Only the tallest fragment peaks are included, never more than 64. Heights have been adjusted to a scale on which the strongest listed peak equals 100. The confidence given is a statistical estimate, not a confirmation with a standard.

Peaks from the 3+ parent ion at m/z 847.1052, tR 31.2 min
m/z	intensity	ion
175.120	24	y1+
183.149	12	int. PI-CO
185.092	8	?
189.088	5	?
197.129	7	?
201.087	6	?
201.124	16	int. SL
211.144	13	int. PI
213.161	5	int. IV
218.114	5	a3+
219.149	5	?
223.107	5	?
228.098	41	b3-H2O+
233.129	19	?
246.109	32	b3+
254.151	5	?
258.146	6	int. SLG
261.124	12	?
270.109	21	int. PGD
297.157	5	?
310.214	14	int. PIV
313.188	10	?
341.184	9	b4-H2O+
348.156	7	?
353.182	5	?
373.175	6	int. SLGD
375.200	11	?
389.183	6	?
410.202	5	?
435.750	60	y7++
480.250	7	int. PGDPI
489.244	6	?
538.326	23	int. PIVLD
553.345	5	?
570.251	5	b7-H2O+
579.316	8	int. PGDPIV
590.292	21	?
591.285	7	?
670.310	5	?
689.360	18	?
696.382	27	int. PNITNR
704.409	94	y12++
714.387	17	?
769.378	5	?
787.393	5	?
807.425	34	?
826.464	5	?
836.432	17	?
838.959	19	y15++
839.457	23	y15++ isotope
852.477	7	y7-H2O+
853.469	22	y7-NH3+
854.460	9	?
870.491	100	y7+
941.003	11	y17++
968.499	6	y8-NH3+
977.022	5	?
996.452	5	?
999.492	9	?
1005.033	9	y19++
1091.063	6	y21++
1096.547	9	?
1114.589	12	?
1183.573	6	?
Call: SASLGDGAGFPGDPIVLDPNITNRR
Match probability: 0.90
Modifications: none
Molecular formula: C109H175N33O37
Theoretical neutral mass: 2538.2827 Da
Precursor error: +4.4 ppm
Matched intensity: 67%
Cleavages seen: 8 of 24
Source protein: Transporter (NITMOv2_1616, A0A0K2GAS0)
Protein positions: 277-301
Taxon: Nitrospira moscoviensis
Observed mass: 2538.294 Da
Residues the ladder does not order: S1-S3, G5-D6, G7-A8, G9-F10, P11-D13, P14-D18, P19-R24

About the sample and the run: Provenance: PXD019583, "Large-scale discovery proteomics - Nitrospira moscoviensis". The sample was taken from Nitrospira moscoviensis. Conditions of this sample: strain: M-1; genome: NZ_CP011801.1; material: cells; medium: NOB mineral salts medium with nitrite; setting: membrane bioreactor, steady state; extract: membrane protein fraction (DDM solubilised). Peptides were produced with trypsin as the protease. The instrument was Q Exactive.